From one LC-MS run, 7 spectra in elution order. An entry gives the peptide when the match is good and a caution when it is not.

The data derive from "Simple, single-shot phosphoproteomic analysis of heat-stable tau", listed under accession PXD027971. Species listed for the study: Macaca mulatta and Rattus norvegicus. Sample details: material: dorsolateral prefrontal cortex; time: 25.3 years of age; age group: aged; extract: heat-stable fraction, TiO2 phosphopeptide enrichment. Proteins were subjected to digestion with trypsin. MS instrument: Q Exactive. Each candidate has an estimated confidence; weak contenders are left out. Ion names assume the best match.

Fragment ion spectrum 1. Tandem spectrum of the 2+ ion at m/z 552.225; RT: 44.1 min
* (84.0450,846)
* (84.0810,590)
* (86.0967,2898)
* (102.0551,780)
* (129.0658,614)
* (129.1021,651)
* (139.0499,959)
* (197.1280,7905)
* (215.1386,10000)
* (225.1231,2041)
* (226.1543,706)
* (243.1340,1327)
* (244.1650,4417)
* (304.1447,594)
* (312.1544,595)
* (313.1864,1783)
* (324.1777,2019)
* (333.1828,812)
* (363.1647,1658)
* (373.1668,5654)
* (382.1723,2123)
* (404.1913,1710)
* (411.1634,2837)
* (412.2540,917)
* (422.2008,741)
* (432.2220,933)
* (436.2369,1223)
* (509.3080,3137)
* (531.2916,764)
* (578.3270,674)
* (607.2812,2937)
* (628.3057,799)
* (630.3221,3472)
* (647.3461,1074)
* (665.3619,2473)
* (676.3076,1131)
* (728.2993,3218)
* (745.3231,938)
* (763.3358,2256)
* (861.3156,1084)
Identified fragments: 84.0450 = imm E-H2O | 84.0810 = imm K-NH3 | 86.0967 = imm L/I | 102.0551 = a1+ | 129.1021 = y1-H2O+ | 197.1280 = int(PV) | 215.1386 = a2+ | 225.1231 = b2-H2O+ | 226.1543 = y2-H2O+ | 243.1340 = b2+ | 244.1650 = y2+ | 304.1447 = y5++ | 312.1544 = b3-H2O+ | 313.1864 = y3-H3PO4+ | 382.1723 = y7-H3PO4++ | 411.1634 = y3+ | 412.2540 = y4-H3PO4+ | 509.3080 = y5-H3PO4+ | 607.2812 = y5+ | 676.3076 = y6-H3PO4+ | 763.3358 = y7-H3PO4+ | 861.3156 = y7+
Possible sequences:
1) ELSS(ph)PVS(ph)PK - 0.90
2) ELS(ph)SPVS(ph)PK - 0.10
The site of the modification is ambiguous.
Modifications: phosphorylation on S4 and phosphorylation on S7 | Chemical formula: C41H72N10O21P2 | Precursor neutral mass: 1102.435 Da

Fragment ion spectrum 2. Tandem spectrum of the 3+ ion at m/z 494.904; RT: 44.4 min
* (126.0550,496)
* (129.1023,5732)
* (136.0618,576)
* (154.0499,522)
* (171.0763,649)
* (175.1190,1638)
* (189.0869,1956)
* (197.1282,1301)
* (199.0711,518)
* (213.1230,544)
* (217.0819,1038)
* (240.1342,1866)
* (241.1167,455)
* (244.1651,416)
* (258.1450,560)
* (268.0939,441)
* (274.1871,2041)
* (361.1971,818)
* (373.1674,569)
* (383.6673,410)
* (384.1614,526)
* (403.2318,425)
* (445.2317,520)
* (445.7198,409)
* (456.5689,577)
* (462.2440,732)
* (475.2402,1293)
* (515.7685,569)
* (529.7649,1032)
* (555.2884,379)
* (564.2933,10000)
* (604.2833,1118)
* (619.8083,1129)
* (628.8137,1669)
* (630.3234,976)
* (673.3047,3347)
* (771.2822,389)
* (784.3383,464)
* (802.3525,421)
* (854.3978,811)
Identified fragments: 175.1190 = y1+ | 240.1342 = b2-H2O+ | 241.1167 = b2-NH3+ | 258.1450 = b2+ | 274.1871 = y2+ | 403.2318 = y3+ | 462.2440 = precursor-H3PO4+++ | 515.7685 = y9-H3PO4++ | 564.2933 = y10-H3PO4++ | 604.2833 = y10-H2O++ | 628.8137 = y11-H3PO4++
Possible sequences:
1) KEPS(ph)TVSRDEVR - 0.50
2) KEPSTVS(ph)RDEVR - 0.30
3) KEPST(ph)VSRDEVR - 0.20
The site of the modification is ambiguous.
Precursor neutral mass: 1481.690 Da

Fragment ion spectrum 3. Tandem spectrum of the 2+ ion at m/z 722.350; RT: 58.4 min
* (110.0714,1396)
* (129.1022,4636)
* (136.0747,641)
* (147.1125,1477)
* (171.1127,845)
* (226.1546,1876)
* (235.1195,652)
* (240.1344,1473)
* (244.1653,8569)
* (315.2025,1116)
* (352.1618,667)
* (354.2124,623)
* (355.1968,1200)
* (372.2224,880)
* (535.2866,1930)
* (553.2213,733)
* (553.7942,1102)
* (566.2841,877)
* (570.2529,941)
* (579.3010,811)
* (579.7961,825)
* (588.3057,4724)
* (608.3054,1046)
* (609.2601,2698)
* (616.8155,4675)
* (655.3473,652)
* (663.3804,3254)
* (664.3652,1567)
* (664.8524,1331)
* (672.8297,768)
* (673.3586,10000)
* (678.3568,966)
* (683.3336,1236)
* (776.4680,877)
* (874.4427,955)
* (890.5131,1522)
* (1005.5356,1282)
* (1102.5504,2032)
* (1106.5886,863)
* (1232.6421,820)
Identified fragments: 129.1022 = y1-H2O+ | 136.0747 = imm Y | 147.1125 = y1+ | 171.1127 = b2+ | 226.1546 = y2-H2O+ | 240.1344 = b3-H3PO4+ | 244.1653 = y2+ | 354.2124 = y3-H2O+ | 355.1968 = y3-NH3+ | 372.2224 = y3+ | 535.2866 = y4+ | 553.7942 = y9++ | 570.2529 = b6-H3PO4+ | 588.3057 = y10-H3PO4++ | 616.8155 = y11-H3PO4++ | 663.3804 = y5+ | 673.3586 = precursor-H3PO4++ | 683.3336 = b7-H3PO4+ | 776.4680 = y6+ | 890.5131 = y7+ | 1005.5356 = y8+ | 1102.5504 = b10-H3PO4+ | 1106.5886 = y9+
Possible sequences:
1) IGS(ph)TDNIKYQPK - 0.99
Modifications: phosphorylation on S3 | Chemical formula: C60H99N16O23P | Precursor neutral mass: 1442.685 Da

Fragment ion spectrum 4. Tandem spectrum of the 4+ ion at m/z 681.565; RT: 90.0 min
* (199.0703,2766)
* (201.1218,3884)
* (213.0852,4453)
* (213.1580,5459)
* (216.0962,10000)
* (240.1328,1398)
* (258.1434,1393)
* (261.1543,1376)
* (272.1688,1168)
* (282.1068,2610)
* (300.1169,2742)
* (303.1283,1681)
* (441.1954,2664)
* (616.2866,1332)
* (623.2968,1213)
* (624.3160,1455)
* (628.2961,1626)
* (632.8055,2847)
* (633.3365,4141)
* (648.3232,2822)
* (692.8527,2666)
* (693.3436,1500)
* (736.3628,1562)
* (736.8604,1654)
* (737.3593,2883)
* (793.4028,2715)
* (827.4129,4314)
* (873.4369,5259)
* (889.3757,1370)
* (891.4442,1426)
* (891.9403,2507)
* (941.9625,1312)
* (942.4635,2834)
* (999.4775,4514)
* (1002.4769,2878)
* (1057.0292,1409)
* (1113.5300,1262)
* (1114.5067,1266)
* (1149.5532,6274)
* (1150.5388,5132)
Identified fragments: 199.0703 = b2-NH3+ | 216.0962 = b2+ | 282.1068 = int(SPD-H2O) | 300.1169 = int(SPD) | 303.1283 = b3+ | 441.1954 = int(PDLD) | 624.3160 = y11++ | 628.2961 = b6+ | 692.8527 = y12++ | 736.3628 = y13++ | 736.8604 = y13++ isotope | 737.3593 = y13++ 2nd isotope | 827.4129 = y15-H3PO4++ | 891.4442 = y16-H3PO4++ | 891.9403 = y16-H3PO4++ isotope | 941.9625 = y17-H3PO4++ | 942.4635 = y17-H3PO4++ isotope | 999.4775 = y18-H3PO4++ | 1113.5300 = y20-H3PO4++
Possible sequences:
1) TNSPDLDTQS(ph)LSHSSGTDRDLLQR - 0.85
Modifications: phosphorylation on S10 | Chemical formula: C106H176N35O47P | Precursor neutral mass: 2722.231 Da

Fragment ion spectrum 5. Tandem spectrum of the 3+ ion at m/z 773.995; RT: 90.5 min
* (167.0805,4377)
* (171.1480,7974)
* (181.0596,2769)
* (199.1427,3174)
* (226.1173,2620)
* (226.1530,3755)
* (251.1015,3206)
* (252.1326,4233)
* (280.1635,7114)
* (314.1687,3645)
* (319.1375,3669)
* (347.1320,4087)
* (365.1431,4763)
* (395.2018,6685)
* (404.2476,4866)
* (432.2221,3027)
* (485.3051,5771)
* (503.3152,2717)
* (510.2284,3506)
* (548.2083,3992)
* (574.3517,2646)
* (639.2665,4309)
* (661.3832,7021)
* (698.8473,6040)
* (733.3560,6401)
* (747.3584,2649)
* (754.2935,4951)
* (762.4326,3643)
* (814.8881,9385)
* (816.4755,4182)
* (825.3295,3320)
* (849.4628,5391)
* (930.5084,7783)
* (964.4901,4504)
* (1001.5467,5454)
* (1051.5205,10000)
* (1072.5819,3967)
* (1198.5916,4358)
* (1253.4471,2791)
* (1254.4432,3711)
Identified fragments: 404.2476 = y3+ | 485.3051 = y4-H2O+ | 503.3152 = y4+ | 574.3517 = y5+ | 661.3832 = y6+ | 698.8473 = y13++ | 733.3560 = y14-H3PO4++ | 762.4326 = y7+ | 814.8881 = y15-H3PO4++ | 849.4628 = y8+ | 964.4901 = y9+ | 1051.5205 = y10+ | 1198.5916 = y11+
Possible sequences:
1) ESS(ph)PLYS(ph)PTFSDSTSAVKEK - 0.85
2) ES(ph)SPLYS(ph)PTFSDSTSAVKEK - 0.15
The site of the modification is ambiguous.
Modifications: phosphorylation on S3 and phosphorylation on S7 | Chemical formula: C94H148N22O42P2 | Precursor neutral mass: 2318.963 Da

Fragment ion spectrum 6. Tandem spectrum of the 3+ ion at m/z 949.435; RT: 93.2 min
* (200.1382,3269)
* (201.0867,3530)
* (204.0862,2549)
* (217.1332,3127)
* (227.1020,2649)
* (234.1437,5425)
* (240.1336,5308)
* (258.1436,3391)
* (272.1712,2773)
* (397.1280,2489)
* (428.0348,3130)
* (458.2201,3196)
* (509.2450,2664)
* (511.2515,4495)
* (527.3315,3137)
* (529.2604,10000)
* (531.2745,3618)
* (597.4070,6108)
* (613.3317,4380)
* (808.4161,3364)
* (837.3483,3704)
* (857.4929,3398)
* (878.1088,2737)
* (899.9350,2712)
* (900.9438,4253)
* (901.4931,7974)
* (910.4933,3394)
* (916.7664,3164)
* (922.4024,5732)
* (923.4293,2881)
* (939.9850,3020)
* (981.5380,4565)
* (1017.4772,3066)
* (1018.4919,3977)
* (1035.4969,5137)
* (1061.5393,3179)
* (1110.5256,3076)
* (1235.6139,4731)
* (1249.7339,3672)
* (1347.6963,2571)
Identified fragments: 201.0867 = b2+ | 234.1437 = y2+ | 458.2201 = b4+ | 509.2450 = y9-H2O++ | 511.2515 = b5-H2O+ | 529.2604 = b5+ | 808.4161 = b8-H2O+ | 916.7664 = precursor-H3PO4+++ | 922.4024 = y8+ | 1017.4772 = y9-H2O+ | 1018.4919 = y18-H3PO4++ | 1035.4969 = y9+ | 1110.5256 = y20-H3PO4++ | 1235.6139 = y11+
Possible sequences:
1) AEEKAPSLPS(ph)S(ph)PEKTVLSQQTEDSK - 0.40
2) AEEKAPS(ph)LPSS(ph)PEKTVLSQQTEDSK - 0.30
3) AEEKAPS(ph)LPS(ph)SPEKTVLSQQTEDSK - 0.15
The site of the modification is ambiguous.
Precursor neutral mass: 2845.283 Da

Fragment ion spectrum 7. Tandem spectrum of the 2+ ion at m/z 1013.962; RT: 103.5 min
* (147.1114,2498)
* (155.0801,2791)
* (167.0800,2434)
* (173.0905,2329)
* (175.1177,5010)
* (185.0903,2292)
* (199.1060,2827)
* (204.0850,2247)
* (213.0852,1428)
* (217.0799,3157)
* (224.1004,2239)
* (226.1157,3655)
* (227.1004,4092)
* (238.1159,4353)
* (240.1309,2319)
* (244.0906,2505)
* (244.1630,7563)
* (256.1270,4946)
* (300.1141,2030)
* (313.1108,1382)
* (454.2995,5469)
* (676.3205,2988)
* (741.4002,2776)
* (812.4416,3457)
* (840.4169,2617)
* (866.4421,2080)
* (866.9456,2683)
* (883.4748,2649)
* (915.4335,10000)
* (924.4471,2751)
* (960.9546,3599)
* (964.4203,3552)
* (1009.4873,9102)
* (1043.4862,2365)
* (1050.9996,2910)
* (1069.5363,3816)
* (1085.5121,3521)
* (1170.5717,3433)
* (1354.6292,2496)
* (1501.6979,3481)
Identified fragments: 147.1114 = y1+ | 238.1159 = int(GTP-H2O) | 244.0906 = int(GGE) | 244.1630 = y2+ | 256.1270 = int(GTP) | 454.2995 = y4+ | 741.4002 = y7+ | 812.4416 = y8+ | 866.4421 = y9-NH3+ | 883.4748 = y9+ | 1069.5363 = y11+ | 1170.5717 = y12+ | 1354.6292 = y14-H3PO4+ | 1501.6979 = y15-H3PO4+
Possible sequences:
1) AIGGEFS(ph)DTDAAAEGTPLPK - 0.90
Modifications: phosphorylation on S7 | Chemical formula: C84H132N21O35P | Precursor neutral mass: 2025.909 Da